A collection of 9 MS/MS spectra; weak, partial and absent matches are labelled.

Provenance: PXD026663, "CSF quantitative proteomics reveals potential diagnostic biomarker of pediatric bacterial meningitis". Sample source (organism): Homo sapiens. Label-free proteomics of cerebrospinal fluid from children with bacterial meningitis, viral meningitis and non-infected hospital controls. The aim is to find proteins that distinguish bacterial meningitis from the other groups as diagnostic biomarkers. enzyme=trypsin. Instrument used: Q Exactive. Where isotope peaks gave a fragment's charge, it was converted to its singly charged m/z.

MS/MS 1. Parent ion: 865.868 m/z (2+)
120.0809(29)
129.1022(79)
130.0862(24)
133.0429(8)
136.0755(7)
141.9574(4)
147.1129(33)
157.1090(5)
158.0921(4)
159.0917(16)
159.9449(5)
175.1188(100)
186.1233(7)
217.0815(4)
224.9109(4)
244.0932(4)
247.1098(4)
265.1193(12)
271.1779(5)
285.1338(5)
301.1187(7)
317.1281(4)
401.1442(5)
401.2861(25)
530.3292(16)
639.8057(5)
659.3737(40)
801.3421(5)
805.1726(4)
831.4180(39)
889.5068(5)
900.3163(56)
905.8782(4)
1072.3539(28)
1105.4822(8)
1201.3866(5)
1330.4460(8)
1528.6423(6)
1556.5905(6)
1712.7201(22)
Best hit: no peptide assigned
Precursor neutral mass: 1729.721 Da

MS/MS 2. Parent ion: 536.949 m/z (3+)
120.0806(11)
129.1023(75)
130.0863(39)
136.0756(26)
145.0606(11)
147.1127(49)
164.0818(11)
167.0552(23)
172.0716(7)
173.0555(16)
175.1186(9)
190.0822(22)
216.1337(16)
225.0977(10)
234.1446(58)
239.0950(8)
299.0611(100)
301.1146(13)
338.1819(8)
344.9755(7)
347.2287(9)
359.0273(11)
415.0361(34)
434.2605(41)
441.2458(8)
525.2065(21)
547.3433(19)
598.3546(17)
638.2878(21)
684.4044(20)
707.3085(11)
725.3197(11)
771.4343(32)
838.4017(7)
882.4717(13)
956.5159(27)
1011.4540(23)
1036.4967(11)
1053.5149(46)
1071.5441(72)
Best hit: LRSIGWGEEFSLSK [0.80]
Precursor neutral mass: 1607.825 Da
Assignments: 129.10 is y1-H2O | 234.14 is y2 | 147.11 is y1 | 434.26 is y4 | 130.09 is y1-NH3 | 216.13 is y2-H2O | 120.08 is F immonium | 347.23 is y3

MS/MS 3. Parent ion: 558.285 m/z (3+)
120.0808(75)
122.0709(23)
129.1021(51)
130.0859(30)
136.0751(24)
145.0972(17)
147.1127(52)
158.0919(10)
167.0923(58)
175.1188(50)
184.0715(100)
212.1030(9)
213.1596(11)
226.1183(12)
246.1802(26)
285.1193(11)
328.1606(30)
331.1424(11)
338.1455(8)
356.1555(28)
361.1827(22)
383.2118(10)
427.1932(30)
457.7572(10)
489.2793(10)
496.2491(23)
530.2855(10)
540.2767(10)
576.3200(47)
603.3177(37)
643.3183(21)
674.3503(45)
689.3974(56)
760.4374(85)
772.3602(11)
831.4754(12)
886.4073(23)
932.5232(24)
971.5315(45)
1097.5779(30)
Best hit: H(cam)STIFENLANKADR [0.60] / (cam)-HSTIFENLANKADR [0.05]
Precursor neutral mass: 1671.833 Da
Assignments (best match): 120.08 is F immonium | 167.09 is a1 | 175.12 is y1 | 674.35 is y6 | 603.32 is y5 | 496.25 is b4 | 886.41 is b7 | 361.18 is y3 | 643.32 is b5 | 772.36 is b6 | 489.28 is y4 | 158.09 is y1-NH3

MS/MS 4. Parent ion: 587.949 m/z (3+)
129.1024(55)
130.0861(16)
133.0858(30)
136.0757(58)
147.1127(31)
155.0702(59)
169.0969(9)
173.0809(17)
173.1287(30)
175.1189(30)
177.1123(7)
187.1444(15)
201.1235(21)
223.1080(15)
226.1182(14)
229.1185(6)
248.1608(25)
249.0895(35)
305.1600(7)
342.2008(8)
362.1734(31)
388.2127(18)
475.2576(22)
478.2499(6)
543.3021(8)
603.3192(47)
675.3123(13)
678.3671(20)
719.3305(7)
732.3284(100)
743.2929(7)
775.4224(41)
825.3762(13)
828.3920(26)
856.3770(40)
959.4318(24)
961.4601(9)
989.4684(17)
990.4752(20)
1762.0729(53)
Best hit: ISYGNDALMPSLTETK with a sodium ion in place of a proton (+21.982 Da) (unlocalised) [0.90]
Precursor neutral mass: 1760.825 Da
Assignments: 136.08 is Y immonium | 129.10 is y1-H2O | 775.42 is y7 | 856.38 is b8 | 147.11 is y1 | 173.13 is a2 | 248.16 is y2 | 201.12 is b2 | 678.37 is y6 | 388.21 is y7++ | 130.09 is y1-NH3 | 743.29 is b7 | 478.25 is y4

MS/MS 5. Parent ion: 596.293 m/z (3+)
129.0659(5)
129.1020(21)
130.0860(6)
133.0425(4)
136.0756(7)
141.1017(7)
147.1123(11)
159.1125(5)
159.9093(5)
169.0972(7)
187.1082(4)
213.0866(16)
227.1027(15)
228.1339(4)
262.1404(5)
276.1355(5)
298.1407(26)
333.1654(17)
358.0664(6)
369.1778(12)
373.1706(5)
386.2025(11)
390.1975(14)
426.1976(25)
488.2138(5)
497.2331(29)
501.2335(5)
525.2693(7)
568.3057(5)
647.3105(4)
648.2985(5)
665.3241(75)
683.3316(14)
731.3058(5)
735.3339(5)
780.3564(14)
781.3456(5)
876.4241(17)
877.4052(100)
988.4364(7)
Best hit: GAIGPPGDEGEM(ox)AIISQK with an M+1 precursor [0.20] / QMDRAEHKGELQTDK with an M+1 precursor [0.20] / GAIGPP(ox)GDEGEMAIISQK with an M+1 precursor [0.10]
Precursor neutral mass: 1785.857 Da (M+1 peak)
Assignments (best match): 665.32 is b8 | 129.10 is y1-H2O | 147.11 is y1 | 130.09 is y1-NH3 | 129.07 is b2 | 647.31 is y12++

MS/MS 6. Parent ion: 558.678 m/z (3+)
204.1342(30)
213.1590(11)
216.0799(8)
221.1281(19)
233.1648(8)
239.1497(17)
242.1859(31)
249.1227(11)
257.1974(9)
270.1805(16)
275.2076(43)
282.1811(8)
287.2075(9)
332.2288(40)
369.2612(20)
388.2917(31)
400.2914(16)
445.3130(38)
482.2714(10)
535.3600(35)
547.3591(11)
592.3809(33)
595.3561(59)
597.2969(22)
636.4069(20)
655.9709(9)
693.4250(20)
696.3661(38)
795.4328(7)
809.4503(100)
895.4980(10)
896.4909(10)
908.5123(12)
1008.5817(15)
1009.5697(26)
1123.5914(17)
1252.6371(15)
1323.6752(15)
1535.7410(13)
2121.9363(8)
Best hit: LISGGILLFLSDGKLK [0.60]
Precursor neutral mass: 1673.012 Da
Assignments: 445.31 is y4 | 388.29 is y3 | 242.19 is y2-H2O | 636.41 is b7-H2O

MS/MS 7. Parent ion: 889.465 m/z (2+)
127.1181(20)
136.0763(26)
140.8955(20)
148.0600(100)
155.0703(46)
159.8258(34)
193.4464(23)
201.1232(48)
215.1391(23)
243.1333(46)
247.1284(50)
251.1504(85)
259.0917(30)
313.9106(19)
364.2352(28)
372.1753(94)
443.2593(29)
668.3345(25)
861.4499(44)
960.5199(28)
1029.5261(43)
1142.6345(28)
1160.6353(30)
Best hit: LHLPADDVVSIIEEVE [0.90]
Intensity explained: 69%
Precursor neutral mass: 1776.915 Da
Cleavage: one end was not made by the enzyme
Residues whose order the peaks leave open: L1-H2, P4-V8, S10-I11, I12-E14
Assignments: 148.06 is y1 | 372.18 is int IEE | 251.15 is b2 | 247.13 is y2 | 201.12 is int SI | 243.13 is int IE | 861.45 is b8 | 1160.64 is b11 | 259.09 is int EE | 960.52 is b9 | 1142.63 is b11-H2O | 364.24 is b3 | 215.14 is int IE-CO

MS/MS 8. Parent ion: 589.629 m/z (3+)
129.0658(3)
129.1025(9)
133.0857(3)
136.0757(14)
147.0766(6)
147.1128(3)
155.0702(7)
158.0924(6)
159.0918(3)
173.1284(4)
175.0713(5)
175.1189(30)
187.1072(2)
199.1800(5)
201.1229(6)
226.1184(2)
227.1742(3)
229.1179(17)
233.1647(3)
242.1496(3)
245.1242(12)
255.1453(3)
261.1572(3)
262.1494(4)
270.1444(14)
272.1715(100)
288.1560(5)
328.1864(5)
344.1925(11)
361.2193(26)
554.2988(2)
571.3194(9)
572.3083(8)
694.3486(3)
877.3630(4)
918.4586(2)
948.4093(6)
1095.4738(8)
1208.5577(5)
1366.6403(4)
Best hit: SSIIFAGGDKW(diox)SVDPR [0.35]
Precursor neutral mass: 1765.865 Da
Assignments: 272.17 is y2 | 175.12 is y1 | 270.14 is b3-H2O | 201.12 is int SI | 158.09 is y1-NH3 | 147.08 is a2 | 288.16 is b3 | 199.18 is int II-CO | 175.07 is b2 | 173.13 is int SI-CO | 1366.64 is y12 | 261.16 is int IF | 159.09 is W immonium | 129.07 is int AG | 255.15 is y2-NH3 | 233.16 is int IF-CO | 227.17 is int II | 187.11 is int SV

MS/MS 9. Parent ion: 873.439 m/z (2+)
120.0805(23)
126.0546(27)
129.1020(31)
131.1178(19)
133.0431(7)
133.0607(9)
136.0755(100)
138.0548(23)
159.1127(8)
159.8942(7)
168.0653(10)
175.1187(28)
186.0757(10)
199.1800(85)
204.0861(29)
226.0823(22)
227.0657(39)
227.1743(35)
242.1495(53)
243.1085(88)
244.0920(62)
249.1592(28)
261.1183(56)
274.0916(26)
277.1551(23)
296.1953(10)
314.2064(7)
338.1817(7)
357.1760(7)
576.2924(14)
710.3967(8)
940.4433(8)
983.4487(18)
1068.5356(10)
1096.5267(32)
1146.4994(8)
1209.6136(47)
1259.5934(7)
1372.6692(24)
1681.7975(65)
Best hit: LISVDTEHSNIYLQN [0.99]
Intensity explained: 60%
Precursor neutral mass: 1744.863 Da
Cleavage: one end was not made by the enzyme
Residues whose order the peaks leave open: V4-N10
Assignments: 136.08 is Y immonium | 243.11 is y2-H2O | 199.18 is a2 | 244.09 is y2-NH3 | 261.12 is y2 | 242.15 is int LQ | 1209.61 is b11 | 227.17 is b2 | 1096.53 is b10 | 249.16 is int IY-CO | 1372.67 is b12 | 277.16 is int IY | 296.20 is b3-H2O | 1068.54 is a10 | 133.06 is y1 | 357.18 is y3-NH3 | 314.21 is b3